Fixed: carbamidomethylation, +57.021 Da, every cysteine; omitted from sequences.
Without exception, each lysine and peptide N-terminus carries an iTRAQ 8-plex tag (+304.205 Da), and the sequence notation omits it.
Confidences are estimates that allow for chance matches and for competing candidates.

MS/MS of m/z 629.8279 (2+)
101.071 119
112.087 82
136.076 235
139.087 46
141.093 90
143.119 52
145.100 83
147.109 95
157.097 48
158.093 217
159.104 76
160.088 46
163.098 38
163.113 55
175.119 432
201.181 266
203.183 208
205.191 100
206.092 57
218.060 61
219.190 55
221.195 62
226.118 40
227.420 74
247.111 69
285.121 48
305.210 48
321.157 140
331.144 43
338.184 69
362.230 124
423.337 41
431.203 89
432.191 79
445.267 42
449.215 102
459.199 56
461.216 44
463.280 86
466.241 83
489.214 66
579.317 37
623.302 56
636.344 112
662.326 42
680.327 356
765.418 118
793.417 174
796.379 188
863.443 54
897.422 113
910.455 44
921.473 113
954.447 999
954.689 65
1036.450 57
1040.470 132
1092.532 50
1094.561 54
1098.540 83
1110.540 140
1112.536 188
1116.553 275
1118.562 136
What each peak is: 101.071: imm. Q, 112.087: imm. R-17, 136.076: imm. Y, 158.093: y1-17, 175.119: y1, 305.210: cleaved tag, 321.157: y2-17, 331.144: internal CGI, 338.184: y2, 362.230: b1, 432.191: internal TCGI, 445.267: b2-18, 449.215: y7^2, 459.199: internal CGIQ, 463.280: b2, 466.241: y3, 579.317: y4, 623.302: b3, 636.344: y5, 662.326: b4-18, 680.327: b4, 765.418: a5, 793.417: b5, 796.379: y6, 897.422: y7, 921.473: b6
Hits: {"GTCGIQYR": 0.99}
Modifications: only the fixed ones
Calculated monoisotopic mass: 1257.6443 Da
Error: -2.4 ppm
Share of listed intensity explained: 44%
Backbone bonds with an ion: 7 of 7
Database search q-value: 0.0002
Taxon: Capra hircus
Precursor neutral mass: 1257.641 Da
Residues the ladder does not order: none

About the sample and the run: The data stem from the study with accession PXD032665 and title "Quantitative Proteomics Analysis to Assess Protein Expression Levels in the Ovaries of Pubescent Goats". The origin of the sample is Capra hircus. The sample: strain: Anhui white goat; material: ovary; itraq mix: prepubertal and pubertal ovaries. The digesting enzyme was trypsin. Spectra from Q Exactive HF.